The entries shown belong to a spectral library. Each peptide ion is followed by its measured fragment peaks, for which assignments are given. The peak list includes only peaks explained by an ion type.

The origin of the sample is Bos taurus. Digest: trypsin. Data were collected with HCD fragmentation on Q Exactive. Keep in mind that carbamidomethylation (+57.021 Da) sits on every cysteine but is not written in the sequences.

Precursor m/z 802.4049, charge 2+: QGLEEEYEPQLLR
<pre>
168.08 | 99 b2-H2O
175.12 | 269 y1
186.09 | 152 b2
282.14 | 216 b3-NH3
288.20 | 143 y2
299.17 | 292 b3
410.20 | 101 b4-H2O
411.19 | 143 b4-NH3
428.21 | 67 b4
540.23 | 91 b5-NH3
626.40 | 1000 y5
669.27 | 124 b6-NH3
755.44 | 242 y6
793.40 | 890 precursor-H2O²⁺
918.51 | 519 y7
1047.55 | 512 y8
1176.60 | 338 y9
1305.63 | 340 y10
</pre>
Confidence in the match: 99%

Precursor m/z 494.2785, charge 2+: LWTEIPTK
<pre>
147.11 | 465 y1
159.09 | 828 immonium W
248.16 | 119 y2
272.18 | 366 a2
300.17 | 169 b2
327.21 | 94 y3-H2O
335.69 | 84 y6-H2O²⁺
345.21 | 1000 y3
458.30 | 233 y4
688.39 | 881 y6
874.47 | 153 y7
</pre>
Confidence in the match: 99%